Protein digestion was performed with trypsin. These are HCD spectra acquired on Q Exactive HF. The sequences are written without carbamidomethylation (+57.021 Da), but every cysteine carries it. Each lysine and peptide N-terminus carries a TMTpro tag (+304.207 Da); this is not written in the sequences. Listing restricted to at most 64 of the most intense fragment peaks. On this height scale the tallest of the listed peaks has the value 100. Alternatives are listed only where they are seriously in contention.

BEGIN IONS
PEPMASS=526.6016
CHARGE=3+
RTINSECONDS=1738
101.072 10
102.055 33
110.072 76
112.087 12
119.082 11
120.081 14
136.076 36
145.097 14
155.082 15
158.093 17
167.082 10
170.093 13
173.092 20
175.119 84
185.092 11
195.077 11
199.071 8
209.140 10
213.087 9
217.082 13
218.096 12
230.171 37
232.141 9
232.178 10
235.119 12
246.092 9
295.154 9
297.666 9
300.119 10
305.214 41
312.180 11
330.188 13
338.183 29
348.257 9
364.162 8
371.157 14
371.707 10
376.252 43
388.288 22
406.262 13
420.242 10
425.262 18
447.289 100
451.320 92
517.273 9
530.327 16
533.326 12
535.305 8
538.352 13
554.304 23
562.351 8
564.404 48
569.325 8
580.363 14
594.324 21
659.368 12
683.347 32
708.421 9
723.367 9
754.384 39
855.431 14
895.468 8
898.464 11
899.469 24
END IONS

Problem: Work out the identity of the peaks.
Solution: {"175.119": "y1 +R", "312.180": "y2 +H", "425.262": "y3 +L", "554.304": "y4 +E", "683.347": "y5 +E", "754.384": "y6 +A", "855.431": "y7 +T", "376.252": "b1 +A", "447.289": "b2 +A", "594.324": "b3 +M[Oxidation]", "723.367": "b4 +E", "158.093": "y1-NH3", "295.154": "y2-NH3", "530.327": "b3-CH4SO", "659.368": "b4-CH4SO", "348.257": "a1", "102.055": "imm E", "110.072": "imm H", "112.087": "imm R-NH3", "305.214": "intact tag"}

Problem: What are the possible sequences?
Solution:
1. AAM[Oxidation]ETAEELHR - almost certain

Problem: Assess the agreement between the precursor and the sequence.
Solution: Theory gives m/z 526.6019; the error is then -0.6 ppm.

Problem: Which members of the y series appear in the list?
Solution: y1, y2, y3, y4, y5, y6 and y7.

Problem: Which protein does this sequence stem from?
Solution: (thale cress) hypothetical protein (At1g13690, A0A178WKP3), residues 132 to 142; it is shared, with other genes numbering 1.

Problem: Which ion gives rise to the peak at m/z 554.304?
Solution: m/z 554.304 is due to y4, that is, the last 4 residues (ELHR), charge 1+.